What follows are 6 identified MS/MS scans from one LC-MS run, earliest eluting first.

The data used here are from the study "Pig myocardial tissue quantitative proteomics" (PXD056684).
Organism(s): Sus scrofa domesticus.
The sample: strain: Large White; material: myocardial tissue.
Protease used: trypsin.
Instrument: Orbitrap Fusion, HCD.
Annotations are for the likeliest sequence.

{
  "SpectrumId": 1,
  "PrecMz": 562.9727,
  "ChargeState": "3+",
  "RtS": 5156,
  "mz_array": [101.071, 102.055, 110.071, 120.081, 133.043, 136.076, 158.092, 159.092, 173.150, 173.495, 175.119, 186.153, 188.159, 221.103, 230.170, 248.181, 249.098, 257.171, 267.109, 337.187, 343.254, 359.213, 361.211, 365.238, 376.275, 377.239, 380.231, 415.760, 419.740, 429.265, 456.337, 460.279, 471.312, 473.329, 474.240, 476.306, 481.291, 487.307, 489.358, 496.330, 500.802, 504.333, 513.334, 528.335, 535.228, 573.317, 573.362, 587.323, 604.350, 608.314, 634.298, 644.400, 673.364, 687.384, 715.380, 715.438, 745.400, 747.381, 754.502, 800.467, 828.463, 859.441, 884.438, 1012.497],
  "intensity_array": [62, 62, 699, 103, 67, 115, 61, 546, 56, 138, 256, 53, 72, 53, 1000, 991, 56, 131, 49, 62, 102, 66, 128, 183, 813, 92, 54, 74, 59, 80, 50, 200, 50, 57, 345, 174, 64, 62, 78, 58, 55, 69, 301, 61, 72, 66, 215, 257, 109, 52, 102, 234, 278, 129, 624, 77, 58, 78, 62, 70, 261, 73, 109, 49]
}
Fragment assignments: 101.07 = Imm-Q | 102.06 = Imm-E | 110.07 = Imm-H | 133.04 = Imm-C(cam) | 159.09 = Imm-W | 230.17 = intact tag | 257.17 = y2²⁺ | 337.19 = y3²⁺ | 359.21 = b1 | 376.28 = y1 | 474.24 = b2 | 513.33 = y2 | 587.32 = b3 | 673.36 = y3 | 687.38 = a4 | 715.38 = b4 | 800.47 = a5 | 828.46 = b5 | 859.44 = y4
Assignment: (tmt)-EDLQLWC(cam)HK(tmt) (99%)
Chemical formula: C70[13C]8H121N17[15N]2O20S
Intensity explained: 54%
Bonds covered: 8 of 8
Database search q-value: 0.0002
Stretches of unproven order: none

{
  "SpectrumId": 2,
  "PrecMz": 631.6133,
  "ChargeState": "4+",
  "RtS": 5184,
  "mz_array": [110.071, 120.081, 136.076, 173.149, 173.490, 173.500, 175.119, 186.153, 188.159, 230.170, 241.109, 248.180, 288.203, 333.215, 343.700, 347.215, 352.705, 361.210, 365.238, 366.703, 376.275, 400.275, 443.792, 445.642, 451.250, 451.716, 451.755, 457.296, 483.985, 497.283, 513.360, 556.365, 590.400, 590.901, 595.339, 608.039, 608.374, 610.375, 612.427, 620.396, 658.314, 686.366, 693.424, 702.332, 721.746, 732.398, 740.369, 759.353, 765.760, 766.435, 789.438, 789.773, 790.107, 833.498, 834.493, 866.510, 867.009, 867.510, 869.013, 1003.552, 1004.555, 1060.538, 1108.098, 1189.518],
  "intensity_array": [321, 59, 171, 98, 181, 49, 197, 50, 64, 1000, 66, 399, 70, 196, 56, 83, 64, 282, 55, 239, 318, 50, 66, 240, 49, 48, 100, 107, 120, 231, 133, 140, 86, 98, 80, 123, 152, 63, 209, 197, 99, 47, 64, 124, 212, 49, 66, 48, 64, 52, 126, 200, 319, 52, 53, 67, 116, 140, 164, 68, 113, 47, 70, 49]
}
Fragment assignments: 120.08 = Imm-F | 230.17 = intact tag | 333.22 = a1 | 361.21 = b1 | 376.28 = y1 | 445.64 = y5³⁺ | 483.99 = y6³⁺ | 608.04 = y10³⁺ | 608.37 = y10³⁺ iso1 | 620.40 = y3 | 702.33 = b4 | 721.75 = y13³⁺ | 759.35 = b5 | 1189.52 = b9
Assignment: (tmt)-MPEDGLSDDK(tmt)K(tmt)PFK(tmt) (99%)
Chemical formula: C102[13C]16H191N21[15N]4O32S
Intensity explained: 36%
Bonds covered: 7 of 13
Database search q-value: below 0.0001
Stretches of unproven order: P2-D4, L6-D8, P12-F13
Looks chimeric with: (tmt)-HLDHVAALFPGDVDR [z=3] - 175.12 = y1 | 595.34 = b3 | 658.31 = y6 | 732.40 = b4 | 1060.54 = y10

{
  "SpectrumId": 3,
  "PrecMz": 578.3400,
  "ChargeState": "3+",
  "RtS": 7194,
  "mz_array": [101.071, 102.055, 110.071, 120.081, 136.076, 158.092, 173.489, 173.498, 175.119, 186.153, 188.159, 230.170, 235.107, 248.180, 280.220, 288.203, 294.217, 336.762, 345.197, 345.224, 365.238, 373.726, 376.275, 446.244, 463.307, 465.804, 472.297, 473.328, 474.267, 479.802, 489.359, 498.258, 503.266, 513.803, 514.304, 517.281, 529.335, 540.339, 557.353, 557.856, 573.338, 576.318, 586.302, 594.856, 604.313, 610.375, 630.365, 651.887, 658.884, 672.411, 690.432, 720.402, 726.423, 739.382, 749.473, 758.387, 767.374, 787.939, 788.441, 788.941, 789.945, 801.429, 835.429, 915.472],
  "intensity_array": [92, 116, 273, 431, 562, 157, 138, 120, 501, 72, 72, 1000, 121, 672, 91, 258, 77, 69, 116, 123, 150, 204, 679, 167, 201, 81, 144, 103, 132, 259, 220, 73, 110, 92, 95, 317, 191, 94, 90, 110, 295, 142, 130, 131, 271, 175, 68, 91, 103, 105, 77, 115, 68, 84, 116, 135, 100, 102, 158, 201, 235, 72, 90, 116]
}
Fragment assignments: 101.07 = Imm-Q | 102.06 = Imm-E | 158.09 = y1-NH3 | 175.12 = y1 | 230.17 = intact tag | 288.20 = y2 | 294.22 = b1²⁺ | 479.80 = b4²⁺ | 529.34 = b5²⁺ | 594.86 = b6²⁺ | 658.88 = b7²⁺ | 758.39 = y6-NH3
Assignment: (tmt)-K(tmt)LEEVMQELR (95%)
Chemical formula: C70[13C]8H135N17[15N]2O22S
Intensity explained: 26%
Bonds covered: 7 of 9
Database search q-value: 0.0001
Stretches of unproven order: L2-E4

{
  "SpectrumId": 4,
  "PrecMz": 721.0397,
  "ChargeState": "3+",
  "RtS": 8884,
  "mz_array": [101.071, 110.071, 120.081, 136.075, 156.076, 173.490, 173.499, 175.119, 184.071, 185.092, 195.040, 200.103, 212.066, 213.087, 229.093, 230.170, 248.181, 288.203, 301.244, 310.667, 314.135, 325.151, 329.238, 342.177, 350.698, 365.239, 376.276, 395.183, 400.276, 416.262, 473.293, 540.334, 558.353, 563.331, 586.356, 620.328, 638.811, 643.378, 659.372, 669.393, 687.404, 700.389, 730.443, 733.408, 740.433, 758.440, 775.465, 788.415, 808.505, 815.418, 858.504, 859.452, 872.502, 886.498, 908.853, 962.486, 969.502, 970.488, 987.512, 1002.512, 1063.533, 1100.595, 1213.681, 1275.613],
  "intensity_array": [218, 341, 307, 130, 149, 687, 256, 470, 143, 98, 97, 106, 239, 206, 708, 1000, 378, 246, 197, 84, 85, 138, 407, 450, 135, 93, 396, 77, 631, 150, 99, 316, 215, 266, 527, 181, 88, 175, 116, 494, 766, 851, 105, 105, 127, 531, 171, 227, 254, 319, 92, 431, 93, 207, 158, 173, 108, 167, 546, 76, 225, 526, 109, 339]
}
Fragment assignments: 101.07 = Imm-Q | 110.07 = Imm-H | 120.08 = Imm-F | 175.12 = y1 | 185.09 = internal PD-CO | 200.10 = internal AQ | 213.09 = internal PD | 230.17 = intact tag | 288.20 = y2 | 301.24 = a1 | 314.14 = internal PDT | 329.24 = b1 | 350.70 = y5²⁺ | 400.28 = b2 | 416.26 = y3 | 563.33 = y4 | 586.36 = b3 | 669.39 = b4-H2O | 687.40 = b4 | 700.39 = y5 | 730.44 = a5 | 740.43 = b5-H2O | 758.44 = b5 | 815.42 = y6 | 858.50 = a6 | 886.50 = b6 | 962.49 = y7 | 1063.53 = y8 | 1275.61 = y10
Assignment: (tmt)-VAWTAQPDTFDHFQLR (99%)
Chemical formula: C97[13C]4H146N25[15N]O27
Intensity explained: 54%
Bonds covered: 14 of 15
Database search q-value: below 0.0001
Stretches of unproven order: P7-D8

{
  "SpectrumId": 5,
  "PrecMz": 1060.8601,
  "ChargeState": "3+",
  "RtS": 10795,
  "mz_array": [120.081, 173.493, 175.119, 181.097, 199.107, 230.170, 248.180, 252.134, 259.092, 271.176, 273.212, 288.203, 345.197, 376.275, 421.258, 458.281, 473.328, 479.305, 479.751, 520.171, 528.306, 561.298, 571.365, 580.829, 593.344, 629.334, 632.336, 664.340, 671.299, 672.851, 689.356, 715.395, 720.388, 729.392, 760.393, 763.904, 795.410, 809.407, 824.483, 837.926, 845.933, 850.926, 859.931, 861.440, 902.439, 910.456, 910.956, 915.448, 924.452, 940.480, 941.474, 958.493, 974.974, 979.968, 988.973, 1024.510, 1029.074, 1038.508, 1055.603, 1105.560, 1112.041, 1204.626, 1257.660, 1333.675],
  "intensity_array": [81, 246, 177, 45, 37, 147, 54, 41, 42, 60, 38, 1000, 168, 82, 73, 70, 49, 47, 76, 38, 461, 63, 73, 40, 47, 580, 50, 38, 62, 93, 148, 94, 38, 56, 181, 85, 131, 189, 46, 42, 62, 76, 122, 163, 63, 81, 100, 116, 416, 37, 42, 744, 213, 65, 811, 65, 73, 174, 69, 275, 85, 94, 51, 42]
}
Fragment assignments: 120.08 = Imm-F | 175.12 = y1 | 181.10 = internal PT-H2O | 199.11 = internal PT | 230.17 = intact tag | 259.09 = internal EE | 271.18 = y2-NH3 | 288.20 = y2 | 345.20 = b1 | 421.26 = b5²⁺ | 458.28 = b2 | 479.75 = y10²⁺ | 520.17 = internal C(cam)TEE | 528.31 = b7²⁺ | 561.30 = y5 | 571.37 = b3 | 629.33 = b9²⁺ | 632.34 = y6 | 664.34 = b10-NH3²⁺ | 672.85 = b10²⁺ | 689.36 = y7 | 720.39 = b11-H2O²⁺ | 729.39 = b11²⁺ | 760.39 = y8 | 809.41 = b12²⁺ | 824.48 = b5-NH3 | 850.93 = b13-H2O²⁺ | 859.93 = b13²⁺ | 861.44 = y9 | 915.45 = b14-H2O²⁺ | 924.45 = b14²⁺ | 940.48 = y10-H2O | 941.47 = y10-NH3 | 958.49 = y10 | 979.97 = b15-H2O²⁺ | 988.97 = b15²⁺ | 1038.51 = b16²⁺ | 1055.60 = b7 | 1105.56 = y11 | 1112.04 = b17²⁺ | 1204.63 = y12 | 1257.66 = b9 | 1333.68 = y13
Assignment: (tmt)-DLLNRVDSDSLC(cam)TEEVFPTAGAGTDLR (99%)
Chemical formula: C131[13C]4H219N36[15N]O49S
Intensity explained: 81%
Bonds covered: 21 of 26
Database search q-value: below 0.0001
Stretches of unproven order: N4-R5, V6-D7, S8-D9, G23-D25

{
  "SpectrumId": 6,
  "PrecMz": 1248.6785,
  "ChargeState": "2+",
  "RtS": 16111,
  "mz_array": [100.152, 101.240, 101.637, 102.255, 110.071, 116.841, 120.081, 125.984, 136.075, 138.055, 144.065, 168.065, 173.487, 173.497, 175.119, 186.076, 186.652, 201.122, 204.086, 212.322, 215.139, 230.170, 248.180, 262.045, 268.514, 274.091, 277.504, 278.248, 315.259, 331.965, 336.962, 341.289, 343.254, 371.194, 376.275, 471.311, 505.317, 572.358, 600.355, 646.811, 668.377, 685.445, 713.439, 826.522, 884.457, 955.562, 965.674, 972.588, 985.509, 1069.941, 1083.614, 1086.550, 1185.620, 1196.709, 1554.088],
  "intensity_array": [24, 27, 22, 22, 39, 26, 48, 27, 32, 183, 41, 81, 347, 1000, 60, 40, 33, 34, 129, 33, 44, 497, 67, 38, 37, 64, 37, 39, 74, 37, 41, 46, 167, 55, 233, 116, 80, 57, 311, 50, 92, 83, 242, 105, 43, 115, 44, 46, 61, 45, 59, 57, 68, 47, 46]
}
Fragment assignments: 136.08 = Imm-Y | 230.17 = intact tag | 315.26 = a1 | 343.25 = b1 | 371.19 = internal QEI | 376.28 = y1 | 471.31 = b2 | 505.32 = y2 | 572.36 = a3 | 600.36 = b3 | 668.38 = y3 | 685.45 = a4 | 713.44 = b4 | 826.52 = b5 | 884.46 = y5 | 955.56 = b6 | 985.51 = y6 | 1083.61 = b7 | 1086.55 = y7 | 1185.62 = y8 | 1196.71 = b8
Assignment: (tmt)-IQEIIEQLDVTTSEYEK(tmt) (99%)
Chemical formula: C105[13C]8H184N22[15N]2O38
Intensity explained: 47%
Bonds covered: 15 of 16
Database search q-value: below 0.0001
Stretches of unproven order: S13-E14